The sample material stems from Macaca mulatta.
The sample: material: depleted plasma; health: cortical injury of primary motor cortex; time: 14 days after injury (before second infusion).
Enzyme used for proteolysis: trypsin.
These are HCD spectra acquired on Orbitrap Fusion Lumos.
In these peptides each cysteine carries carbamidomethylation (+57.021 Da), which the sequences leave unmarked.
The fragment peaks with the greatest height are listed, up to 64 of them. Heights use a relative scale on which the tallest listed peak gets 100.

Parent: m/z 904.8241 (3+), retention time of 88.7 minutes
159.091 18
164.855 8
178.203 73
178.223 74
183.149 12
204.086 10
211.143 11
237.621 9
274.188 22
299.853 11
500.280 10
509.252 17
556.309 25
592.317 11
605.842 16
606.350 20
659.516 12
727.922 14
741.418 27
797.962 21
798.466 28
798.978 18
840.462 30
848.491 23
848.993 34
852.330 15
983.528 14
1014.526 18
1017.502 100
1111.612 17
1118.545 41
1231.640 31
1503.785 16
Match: KSISTSLEHKVSALLTPAEQTGTWK [probable, 90%]
Chemical formula: C120H198N32O39; Precursor mass error: +0.4 ppm; Share of listed intensity explained: 55%; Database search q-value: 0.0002
Annotation:
* 159.09 = imm. W
* 237.62 = y4-NH3++
* 500.28 = b5-NH3
* 509.25 = y9++
* 556.31 = b10++
* 592.32 = y5
* 605.84 = b11++
* 741.42 = b14++
* 797.96 = b15++
* 798.47 = b15++ M+1
* 848.49 = b16++
* 848.99 = b16++ M+1
* 983.53 = b9
* 1017.50 = y9
* 1111.61 = b10
* 1118.55 = y10
* 1231.64 = y11